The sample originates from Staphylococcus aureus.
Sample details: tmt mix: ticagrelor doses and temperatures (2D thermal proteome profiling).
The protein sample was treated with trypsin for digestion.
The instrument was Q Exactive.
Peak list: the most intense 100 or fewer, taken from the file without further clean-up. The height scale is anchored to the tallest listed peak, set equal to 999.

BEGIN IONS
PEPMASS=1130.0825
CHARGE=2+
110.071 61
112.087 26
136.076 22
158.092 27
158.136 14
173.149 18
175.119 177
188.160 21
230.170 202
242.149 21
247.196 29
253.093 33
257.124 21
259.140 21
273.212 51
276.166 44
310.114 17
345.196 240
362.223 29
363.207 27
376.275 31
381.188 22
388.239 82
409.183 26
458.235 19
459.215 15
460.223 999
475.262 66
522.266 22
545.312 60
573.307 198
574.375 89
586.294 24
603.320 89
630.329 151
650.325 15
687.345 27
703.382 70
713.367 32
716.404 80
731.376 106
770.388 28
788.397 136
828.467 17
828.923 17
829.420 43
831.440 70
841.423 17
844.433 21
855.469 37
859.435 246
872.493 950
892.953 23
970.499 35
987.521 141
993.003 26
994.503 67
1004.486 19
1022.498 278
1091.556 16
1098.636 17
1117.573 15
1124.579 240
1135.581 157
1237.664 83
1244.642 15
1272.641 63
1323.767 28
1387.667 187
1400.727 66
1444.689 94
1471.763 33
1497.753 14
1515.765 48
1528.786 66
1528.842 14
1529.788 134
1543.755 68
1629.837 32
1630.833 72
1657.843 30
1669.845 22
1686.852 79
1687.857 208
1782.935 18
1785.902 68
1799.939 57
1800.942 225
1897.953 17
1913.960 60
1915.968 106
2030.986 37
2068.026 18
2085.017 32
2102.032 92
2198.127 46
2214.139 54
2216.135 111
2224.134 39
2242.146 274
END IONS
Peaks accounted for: y1+ (175.119), y2+ (276.166), y4+ (475.262), y5+ (603.320), y6+ (716.404), y8+ (872.493), y9+ (987.521), y10+ (1124.579), y11+ (1237.664), y12+ (1400.727), y13+ (1471.763), y14+ (1528.786), y15+ (1629.837), y16+ (1686.852), y17+ (1799.939), b1+ (345.196), b2+ (460.223), b3+ (573.307), b4+ (630.329), b5+ (731.376), b6+ (788.397), b7+ (859.435), b8+ (1022.498), b9+ (1135.581), b10+ (1272.641), b11+ (1387.667), b12+ (1444.689), b13+ (1543.755), b14++ (828.923), b15++ (892.953), y1-NH3+ (158.092), y2-NH3+ (259.140), y4-NH3+ (458.235), y5-NH3+ (586.294), y8-NH3+ (855.469), y9-NH3+ (970.499), y18-NH3+ (1897.953), b5-H2O+ (713.367), b6-H2O+ (770.388), b7-H2O+ (841.423), b8-H2O+ (1004.486), b9-H2O+ (1117.573), b18-NH3+ (2068.026), a3+ (545.312), a5+ (703.382), a7+ (831.440), a8+ (994.503), a10+ (1244.642), a13+ (1515.765), internal IQ (242.149), internal HD (253.093), internal QQ (257.124), internal HDG (310.114), internal HDGV (409.183), immonium H (110.071), immonium R-NH3 (112.087), immonium Y (136.076), whole tag (230.170)
First choice: (+229.16)-DDIGTGAYIHDGVIQQATR
Assignment confidence: very strong, 99%
PTMs: a TMT 6/10/11-plex tag on the N-terminus | Precursor mass error: +0.5 ppm | Bond coverage: 17 of 18 | Measured neutral mass: 2258.150 Da | Order not fixed by the main ion series: Q16-A17